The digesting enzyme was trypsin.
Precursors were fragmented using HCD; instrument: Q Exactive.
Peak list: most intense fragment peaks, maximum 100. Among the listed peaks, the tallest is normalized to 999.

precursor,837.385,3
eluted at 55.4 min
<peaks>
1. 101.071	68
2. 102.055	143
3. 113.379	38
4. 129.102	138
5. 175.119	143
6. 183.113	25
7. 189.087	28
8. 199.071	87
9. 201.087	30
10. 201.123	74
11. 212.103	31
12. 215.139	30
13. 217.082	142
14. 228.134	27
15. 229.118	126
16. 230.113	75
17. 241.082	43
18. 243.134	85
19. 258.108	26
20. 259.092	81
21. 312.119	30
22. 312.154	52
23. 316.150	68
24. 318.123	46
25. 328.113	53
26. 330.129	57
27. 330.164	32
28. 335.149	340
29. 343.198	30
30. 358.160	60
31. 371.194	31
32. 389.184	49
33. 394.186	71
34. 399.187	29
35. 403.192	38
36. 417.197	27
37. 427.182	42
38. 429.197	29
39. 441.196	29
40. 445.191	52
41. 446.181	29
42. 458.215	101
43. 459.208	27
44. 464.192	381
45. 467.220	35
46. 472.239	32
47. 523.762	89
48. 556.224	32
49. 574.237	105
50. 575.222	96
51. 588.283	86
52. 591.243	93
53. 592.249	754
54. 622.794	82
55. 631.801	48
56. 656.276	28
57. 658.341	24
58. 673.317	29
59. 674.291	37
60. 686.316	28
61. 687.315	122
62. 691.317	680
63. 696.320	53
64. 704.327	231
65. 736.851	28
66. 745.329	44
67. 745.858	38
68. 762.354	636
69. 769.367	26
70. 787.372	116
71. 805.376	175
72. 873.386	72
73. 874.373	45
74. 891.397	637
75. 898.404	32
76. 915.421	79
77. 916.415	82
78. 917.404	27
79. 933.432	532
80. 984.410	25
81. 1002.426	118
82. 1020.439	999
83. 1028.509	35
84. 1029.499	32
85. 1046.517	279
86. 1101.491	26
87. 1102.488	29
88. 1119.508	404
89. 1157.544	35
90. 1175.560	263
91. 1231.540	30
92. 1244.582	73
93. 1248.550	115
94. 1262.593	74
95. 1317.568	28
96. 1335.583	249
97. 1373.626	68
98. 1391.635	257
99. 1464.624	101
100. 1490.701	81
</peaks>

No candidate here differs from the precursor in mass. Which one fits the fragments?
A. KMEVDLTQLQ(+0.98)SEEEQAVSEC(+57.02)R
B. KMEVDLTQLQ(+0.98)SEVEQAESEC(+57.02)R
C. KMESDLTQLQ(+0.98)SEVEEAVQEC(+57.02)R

Option: C; peptide: KMESDLTQLQ(+0.98)SEVEEAVQEC(+57.02)R. The matched b and y ions number 4 for A, 4 for B and 29 for C.

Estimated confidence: 99%
Peak labels: y8 (1020.439); y4 (592.249); y5 (691.317); y7 (891.397); y6 (762.354); b8 (933.432); y9 (1119.508); y3 (464.192); y2 (335.149); b9 (1046.517); b10 (1175.560); b12 (1391.635); y11 (1335.583); b6 (704.327); b7 (805.376); immonium E (102.055); y1 (175.119); int(ES) (217.082); int(DL) (229.118); y8-H2O (1002.426); y10 (1248.550); y4-H2O (574.237); y12 (1464.624); y4-NH3 (575.222); b5 (591.243); b9++ (523.762); int(ES-H2O) (199.071); b10++ (588.283); int(LQ(+0.98)) (243.134); b11-H2O++ (622.794); b8-NH3 (916.415); b13 (1490.701); int(EE) (259.092); b8-H2O (915.421); int(TQ) (230.113); b11 (1262.593); int(DL-CO) (201.123); b11-H2O (1244.582); y7-H2O (873.386); b7-H2O++ (394.186); int(SDL) (316.150); immonium Q (101.071); b12-H2O (1373.626); int(EVE) (358.160); int(EEA) (330.129); b12++ (696.320); int(DLT-H2O) (312.154); int(ESDL) (445.191); b3 (389.184); b11++ (631.801); y2-NH3 (318.123); y7-NH3 (874.373); y6-NH3 (745.329); int(EE-H2O) (241.082); b7++ (403.192); b13++ (745.858); y5-NH3 (674.291); b9-H2O (1028.509); b10-H2O (1157.544); b8++ (467.220); b9-NH3 (1029.499); int(TQLQ(+0.98)) (472.239); int(DLT) (330.164); int(TQ-H2O) (212.103); int(QLQ(+0.98)) (371.194); int(LT) (215.139); int(LTQ) (343.198); int(EEA-H2O) (312.119); int(EA) (201.087); y9-NH3 (1102.488); y3-H2O (446.181); int(VEEA) (429.197); b6-H2O (686.316); y11-H2O (1317.568); int(ES-CO) (189.087); b13-H2O++ (736.851); int(SDLT) (417.197); int(LQ(+0.98)SE) (459.208); int(VQ) (228.134); y9-H2O (1101.491); int(QE) (258.108)